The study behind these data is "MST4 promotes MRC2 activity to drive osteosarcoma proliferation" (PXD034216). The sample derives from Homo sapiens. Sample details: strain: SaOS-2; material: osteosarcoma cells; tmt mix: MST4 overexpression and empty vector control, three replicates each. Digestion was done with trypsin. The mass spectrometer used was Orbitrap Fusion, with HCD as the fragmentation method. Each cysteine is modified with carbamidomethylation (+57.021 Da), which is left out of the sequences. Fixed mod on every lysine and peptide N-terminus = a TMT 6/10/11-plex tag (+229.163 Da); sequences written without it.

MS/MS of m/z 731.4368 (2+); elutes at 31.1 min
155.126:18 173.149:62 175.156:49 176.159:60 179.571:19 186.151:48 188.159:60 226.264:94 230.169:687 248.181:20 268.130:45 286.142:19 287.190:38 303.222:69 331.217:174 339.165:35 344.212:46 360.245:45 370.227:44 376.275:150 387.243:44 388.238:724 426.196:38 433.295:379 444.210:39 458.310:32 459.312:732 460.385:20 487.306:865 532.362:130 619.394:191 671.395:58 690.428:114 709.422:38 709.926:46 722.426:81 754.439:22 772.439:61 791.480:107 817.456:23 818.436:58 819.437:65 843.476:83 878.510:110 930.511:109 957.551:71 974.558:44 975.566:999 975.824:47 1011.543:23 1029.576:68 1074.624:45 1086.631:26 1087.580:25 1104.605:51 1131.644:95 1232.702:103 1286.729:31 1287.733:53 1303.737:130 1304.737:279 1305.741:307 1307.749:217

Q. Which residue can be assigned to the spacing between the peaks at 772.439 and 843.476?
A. The distance between the peaks is 71.037, which fits the residue mass of alanine (A), 71.037.

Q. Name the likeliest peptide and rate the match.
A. TGVPSTASVGK
Confidence: confident

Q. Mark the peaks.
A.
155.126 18 none
173.149 62 none
175.156 49 none
176.159 60 none
179.571 19 none
186.151 48 none
188.159 60 none
226.264 94 none
230.169 687 whole tag
248.181 20 none
268.130 45 none
286.142 19 none
287.190 38 none
303.222 69 a1
331.217 174 b1
339.165 35 none
344.212 46 none
360.245 45 a2
370.227 44 b2-H2O
376.275 150 y1
387.243 44 y6-H2O^2
388.238 724 b2
426.196 38 none
433.295 379 y2
444.210 39 int PSTAS
458.310 32 none
459.312 732 a3
460.385 20 none
487.306 865 b3
532.362 130 y3
619.394 191 y4
671.395 58 b5
690.428 114 y5
709.422 38 none
709.926 46 none
722.426 81 prec-H2O^2
754.439 22 none
772.439 61 b6
791.480 107 y6
817.456 23 none
818.436 58 none
819.437 65 none
843.476 83 b7
878.510 110 y7
930.511 109 b8
957.551 71 y8-H2O
974.558 44 none
975.566 999 y8
975.824 47 none
1011.543 23 none
1029.576 68 b9
1074.624 45 y9
1086.631 26 none
1087.580 25 none
1104.605 51 none
1131.644 95 y10
1232.702 103 none
1286.729 31 none
1287.733 53 none
1303.737 130 none
1304.737 279 none
1305.741 307 none
1307.749 217 none

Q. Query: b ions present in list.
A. b1, b2, b3, b5, b6, b7, b8 and b9.